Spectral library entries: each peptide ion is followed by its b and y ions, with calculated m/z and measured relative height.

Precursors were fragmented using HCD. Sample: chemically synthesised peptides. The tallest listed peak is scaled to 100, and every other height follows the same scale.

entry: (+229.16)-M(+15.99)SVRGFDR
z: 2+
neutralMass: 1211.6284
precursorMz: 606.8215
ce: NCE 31
mz_values: [175.119, 375.206, 377.206, 494.236, 519.766, 563.306, 719.407, 836.437, 1038.524]
intensity_values: [100, 1, 1, 4, 31, 1, 2, 1, 49]
ion: ["y(1)", "y(6)²⁺", "b(1)", "y(4)", "b(7)²⁺", "b(3)", "b(4)", "y(7)", "b(7)"]

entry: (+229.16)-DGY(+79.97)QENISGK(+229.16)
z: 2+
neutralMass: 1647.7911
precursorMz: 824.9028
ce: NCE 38
mz_values: [345.197, 376.276, 402.219, 433.297, 520.329, 633.413, 645.248, 747.456, 773.307, 876.499, 902.349, 1004.557, 1016.392, 1129.476, 1273.530, 1304.609]
intensity_values: [100, 26, 9, 29, 47, 14, 9, 14, 11, 8, 10, 5, 15, 11, 4, 19]
ion: ["b(1)", "y(1)", "b(2)", "y(2)", "y(3)", "y(4)", "b(3)", "y(5)", "b(4)", "y(6)", "b(5)", "y(7)", "b(6)", "b(7)", "b(9)", "y(9)"]

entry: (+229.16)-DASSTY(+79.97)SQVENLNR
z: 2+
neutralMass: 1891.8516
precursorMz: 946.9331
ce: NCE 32
mz_values: [175.119, 289.162, 345.197, 402.246, 416.234, 503.266, 516.289, 590.298, 645.331, 691.346, 744.400, 872.458, 934.376, 959.490, 1021.408, 1149.466, 1202.520, 1248.535, 1303.568, 1377.577, 1390.600, 1477.632, 1491.620, 1548.669, 1604.704, 1718.747]
intensity_values: [39, 17, 100, 15, 53, 43, 62, 20, 29, 20, 19, 6, 18, 22, 10, 24, 9, 21, 10, 20, 22, 18, 7, 30, 6, 11]
ion: ["y(1)", "y(2)", "b(1)", "y(3)", "b(2)", "b(3)", "y(4)", "b(4)", "y(5)", "b(5)", "y(6)", "y(7)", "b(6)", "y(8)", "b(7)", "b(8)", "y(9)", "b(9)", "y(10)", "b(10)", "y(11)", "y(12)", "b(11)", "y(13)", "b(12)", "b(13)"]

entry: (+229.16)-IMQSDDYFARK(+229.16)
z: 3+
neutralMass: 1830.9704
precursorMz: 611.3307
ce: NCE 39
mz_values: [302.211, 343.254, 375.745, 376.276, 457.276, 474.295, 514.790, 532.377, 572.303, 602.353, 615.819, 679.849, 689.385, 728.858, 745.369, 750.482, 804.412, 913.546, 919.439, 1028.573, 1082.503, 1143.600, 1229.571, 1230.632, 1358.690, 1489.731]
intensity_values: [6, 74, 5, 74, 100, 50, 38, 2, 4, 34, 5, 6, 8, 3, 28, 4, 34, 13, 100, 8, 19, 3, 5, 15, 7, 9]
ion: ["y(3)²⁺", "b(1)", "y(4)²⁺", "y(1)", "y(5)²⁺", "b(2)", "y(6)²⁺", "y(2)", "y(7)²⁺", "b(3)", "y(8)²⁺", "y(9)²⁺", "b(4)", "b(10)²⁺", "y(10)²⁺", "y(4)", "b(5)", "y(5)", "b(6)", "y(6)", "b(7)", "y(7)", "b(8)", "y(8)", "y(9)", "y(10)"]